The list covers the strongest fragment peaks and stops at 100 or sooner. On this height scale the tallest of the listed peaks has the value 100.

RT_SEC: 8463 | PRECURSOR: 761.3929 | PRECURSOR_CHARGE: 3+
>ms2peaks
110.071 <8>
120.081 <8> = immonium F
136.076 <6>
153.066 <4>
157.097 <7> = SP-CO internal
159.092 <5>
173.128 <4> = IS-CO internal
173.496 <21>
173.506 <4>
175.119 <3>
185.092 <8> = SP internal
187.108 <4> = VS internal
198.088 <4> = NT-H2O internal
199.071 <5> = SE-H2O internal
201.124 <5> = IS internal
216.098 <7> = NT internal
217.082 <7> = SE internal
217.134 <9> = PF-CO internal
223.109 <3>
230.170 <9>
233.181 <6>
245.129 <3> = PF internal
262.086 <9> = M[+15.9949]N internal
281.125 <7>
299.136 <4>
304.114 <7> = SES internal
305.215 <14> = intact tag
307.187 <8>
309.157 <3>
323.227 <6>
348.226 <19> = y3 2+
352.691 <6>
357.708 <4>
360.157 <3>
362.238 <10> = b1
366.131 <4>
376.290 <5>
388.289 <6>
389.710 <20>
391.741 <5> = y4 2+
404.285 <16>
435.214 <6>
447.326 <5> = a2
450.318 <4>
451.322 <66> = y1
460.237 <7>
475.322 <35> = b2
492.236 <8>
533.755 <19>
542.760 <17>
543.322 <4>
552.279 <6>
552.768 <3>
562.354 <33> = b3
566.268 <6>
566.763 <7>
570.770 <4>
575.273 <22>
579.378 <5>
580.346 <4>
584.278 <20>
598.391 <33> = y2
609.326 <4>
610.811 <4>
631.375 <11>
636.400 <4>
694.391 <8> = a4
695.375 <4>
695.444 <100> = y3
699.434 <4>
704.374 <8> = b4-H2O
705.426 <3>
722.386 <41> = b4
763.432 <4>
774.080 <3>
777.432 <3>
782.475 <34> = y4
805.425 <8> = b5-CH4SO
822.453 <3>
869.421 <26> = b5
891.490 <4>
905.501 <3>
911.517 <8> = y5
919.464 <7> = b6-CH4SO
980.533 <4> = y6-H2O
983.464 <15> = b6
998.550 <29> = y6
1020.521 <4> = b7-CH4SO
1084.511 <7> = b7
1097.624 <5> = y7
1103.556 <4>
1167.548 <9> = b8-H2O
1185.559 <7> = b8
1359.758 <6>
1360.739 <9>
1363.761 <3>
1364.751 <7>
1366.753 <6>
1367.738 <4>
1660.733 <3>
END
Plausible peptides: {"[+304.2071]-GISC[+57.0215]M[+15.9949]NTTVSESPFK[+304.2071]": "99%"}
Mods: a TMTpro tag on the N-terminus, carbamidomethylation on C4, oxidation on M5 and a TMTpro tag on K15
Precursor mass error: -0.5 ppm
Matched intensity: 61%
Cleavages seen: 14 of 14
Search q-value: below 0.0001
Protein: Inorganic pyrophosphatase (Ppa1, Q9D819)
Position in protein: 239-253
Residues the ladder does not order: none

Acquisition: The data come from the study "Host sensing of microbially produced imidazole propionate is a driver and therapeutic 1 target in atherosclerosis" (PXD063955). Source organism: Mus musculus. The protease used was trypsin. Peptides were fragmented with HCD and the spectra were recorded on Orbitrap Fusion.